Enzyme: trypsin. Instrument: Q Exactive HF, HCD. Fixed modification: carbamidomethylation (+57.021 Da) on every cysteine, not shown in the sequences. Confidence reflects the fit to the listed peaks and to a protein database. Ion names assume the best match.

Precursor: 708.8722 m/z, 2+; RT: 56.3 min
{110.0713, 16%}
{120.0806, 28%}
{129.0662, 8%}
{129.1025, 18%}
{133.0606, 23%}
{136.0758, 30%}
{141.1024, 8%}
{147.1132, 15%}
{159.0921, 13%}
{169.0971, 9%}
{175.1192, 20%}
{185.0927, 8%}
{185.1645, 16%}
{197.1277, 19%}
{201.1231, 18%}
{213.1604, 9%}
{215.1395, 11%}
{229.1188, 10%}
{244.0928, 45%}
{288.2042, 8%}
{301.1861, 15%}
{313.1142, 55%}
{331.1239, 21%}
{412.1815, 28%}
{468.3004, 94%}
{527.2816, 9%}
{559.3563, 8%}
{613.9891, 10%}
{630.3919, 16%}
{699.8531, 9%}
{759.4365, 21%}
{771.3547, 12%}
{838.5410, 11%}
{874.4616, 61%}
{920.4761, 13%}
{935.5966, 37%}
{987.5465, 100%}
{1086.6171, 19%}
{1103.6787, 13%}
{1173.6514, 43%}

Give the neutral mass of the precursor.
1415.730 Da, where the mass equals 2 times (m/z − 1.00728).

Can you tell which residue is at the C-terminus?
Arginine (R).

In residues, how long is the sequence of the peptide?
It contains 13 residues.

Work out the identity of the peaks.
175.1192 y1, 185.1645 internal-VI-CO, 201.1231 internal-TV, 213.1604 internal-VI, 229.1188 internal-ID, 244.0928 b2, 288.2042 y2, 313.1142 b3-H2O, 331.1239 b3, 412.1815 b4-H2O, 559.3563 y5, 630.3919 y6, 759.4365 y7, 874.4616 y8, 987.5465 y9, 1086.6171 y10, 1173.6514 y11

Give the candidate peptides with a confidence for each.
1) DQSVIDEAATVLR - 0.99